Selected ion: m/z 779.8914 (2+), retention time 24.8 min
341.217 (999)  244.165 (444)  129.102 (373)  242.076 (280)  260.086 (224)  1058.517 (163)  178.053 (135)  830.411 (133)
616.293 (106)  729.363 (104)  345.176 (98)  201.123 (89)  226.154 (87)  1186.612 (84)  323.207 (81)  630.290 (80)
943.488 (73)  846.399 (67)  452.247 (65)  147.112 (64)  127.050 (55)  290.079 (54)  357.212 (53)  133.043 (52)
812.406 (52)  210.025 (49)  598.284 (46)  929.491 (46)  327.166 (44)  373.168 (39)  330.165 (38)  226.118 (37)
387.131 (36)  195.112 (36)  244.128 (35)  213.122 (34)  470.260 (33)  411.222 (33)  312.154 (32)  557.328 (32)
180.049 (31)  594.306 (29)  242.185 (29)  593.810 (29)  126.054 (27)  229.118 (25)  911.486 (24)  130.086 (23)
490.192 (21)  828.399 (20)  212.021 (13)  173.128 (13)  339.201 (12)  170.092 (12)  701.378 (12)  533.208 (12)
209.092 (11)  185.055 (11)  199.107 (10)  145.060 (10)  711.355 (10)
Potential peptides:
1. GSDIKDITVC(cam)EPPK: 0.65
2. GSDIKDLTVC(cam)EPPK: 0.30
Matched peaks for the leading candidate: 341.217 -> y3 | 244.165 -> y2 | 129.102 -> y1-H2O | 242.076 -> b3-H2O | 260.086 -> b3 | 1058.517 -> y9 | 616.293 -> b6 | 345.176 -> a4 | 201.123 -> internal TV | 226.154 -> y2-H2O | 1186.612 -> y10 | 323.207 -> y3-H2O | 630.290 -> y5 | 943.488 -> y8 | 452.247 -> y4-H2O | 147.112 -> y1 | 127.050 -> b2-H2O | 290.079 -> internal C(cam)E | 357.212 -> internal DIK | 133.043 -> immonium C(cam) | 812.406 -> b8-H2O | 598.284 -> b6-H2O | 929.491 -> b9 | 373.168 -> b4 | 330.165 -> internal DIT | 387.131 -> internal C(cam)EP | 195.112 -> internal PP | 244.128 -> internal KD | 470.260 -> y4 | 312.154 -> internal DIT-H2O | 242.185 -> internal IK | 593.810 -> y10++ | 229.118 -> internal DI | 911.486 -> b9-H2O | 130.086 -> y1-NH3 | 490.192 -> internal TVC(cam)E | 173.128 -> internal TV-CO | 145.060 -> b2

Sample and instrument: This sample is of Mus musculus origin. Proteins were digested with trypsin. Mass spectrometer Q Exactive HF, fragmentation HCD.